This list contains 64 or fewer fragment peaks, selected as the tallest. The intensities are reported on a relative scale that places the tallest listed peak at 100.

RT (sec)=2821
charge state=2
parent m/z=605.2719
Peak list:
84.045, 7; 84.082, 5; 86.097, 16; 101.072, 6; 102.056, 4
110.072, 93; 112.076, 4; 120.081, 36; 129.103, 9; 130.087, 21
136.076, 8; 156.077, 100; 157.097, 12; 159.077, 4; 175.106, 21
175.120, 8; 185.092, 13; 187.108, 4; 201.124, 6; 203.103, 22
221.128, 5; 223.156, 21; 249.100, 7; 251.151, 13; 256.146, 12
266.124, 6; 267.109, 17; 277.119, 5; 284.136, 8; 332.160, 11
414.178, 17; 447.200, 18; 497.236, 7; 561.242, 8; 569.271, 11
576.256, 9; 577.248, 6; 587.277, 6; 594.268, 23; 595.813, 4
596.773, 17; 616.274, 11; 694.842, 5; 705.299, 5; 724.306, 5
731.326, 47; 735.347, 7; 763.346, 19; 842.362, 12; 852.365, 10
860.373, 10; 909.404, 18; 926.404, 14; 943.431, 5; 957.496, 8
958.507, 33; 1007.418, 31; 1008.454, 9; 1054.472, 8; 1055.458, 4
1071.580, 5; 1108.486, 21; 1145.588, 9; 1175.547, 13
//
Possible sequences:
1. TTFEHFYQH, confident
Molecular formula: C57H72N14O16 | Mass error: +3.4 ppm | Matched intensity: 61% | Bond coverage: 8 of 8 | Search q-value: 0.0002 | Order not fixed by the main ion series: none
Assigned peaks:
Imm-E-H2O: 84.05
Imm-Q: 101.07
Imm-E: 102.06
Imm-H: 110.07
Imm-F: 120.08
Imm-Y: 136.08
y1: 156.08
a2: 175.11
b2-H2O: 185.09
b2: 203.10
y2-H2O: 266.12
y2-NH3: 267.11
internal FE: 277.12
y2: 284.14
b3-H2O: 332.16
internal FEH: 414.18
y3: 447.20
y4-H2O: 576.26
y4-NH3: 577.25
y4: 594.27
b5: 616.27
y5: 731.33
a6: 735.35
b6: 763.35
y6-H2O: 842.36
y6: 860.37
b7: 926.40
b8: 1054.47
y8: 1108.49

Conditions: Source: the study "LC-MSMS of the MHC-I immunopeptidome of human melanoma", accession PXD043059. The material is from Homo sapiens. Conditions of this sample: extract: MHC class I immunoprecipitated peptides. Take into account that no protease digestion was applied to these peptides. Measurements were performed with orbitrap as the instrument.